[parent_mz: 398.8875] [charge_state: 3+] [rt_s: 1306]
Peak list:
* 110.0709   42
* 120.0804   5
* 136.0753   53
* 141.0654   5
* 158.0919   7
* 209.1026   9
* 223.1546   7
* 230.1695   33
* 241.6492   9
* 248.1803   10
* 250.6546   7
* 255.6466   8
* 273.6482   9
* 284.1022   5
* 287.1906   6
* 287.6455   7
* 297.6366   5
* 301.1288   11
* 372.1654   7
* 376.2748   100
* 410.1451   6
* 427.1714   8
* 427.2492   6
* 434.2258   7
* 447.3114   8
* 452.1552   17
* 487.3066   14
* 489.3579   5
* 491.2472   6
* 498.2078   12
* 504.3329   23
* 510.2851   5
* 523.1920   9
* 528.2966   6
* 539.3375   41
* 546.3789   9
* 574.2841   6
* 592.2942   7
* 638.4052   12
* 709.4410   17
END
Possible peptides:
- NAYHAVYK[TMT6plex] | more likely than not, 80%
Assigned peaks:
immonium H: 110.07
immonium Y: 136.08
a2: 158.09
internal HA: 209.10
tag ion: 230.17
internal YH: 301.13
internal AYH: 372.17
y1: 376.27
y2: 539.34
y3: 638.41
y4: 709.44

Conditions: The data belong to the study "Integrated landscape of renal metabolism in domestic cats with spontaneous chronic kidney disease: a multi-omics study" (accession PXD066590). The sample originates from Felis catus. Sample details: material: kidney cortex. Proteolysis was carried out with trypsin. Spectra were acquired on Orbitrap Fusion Lumos.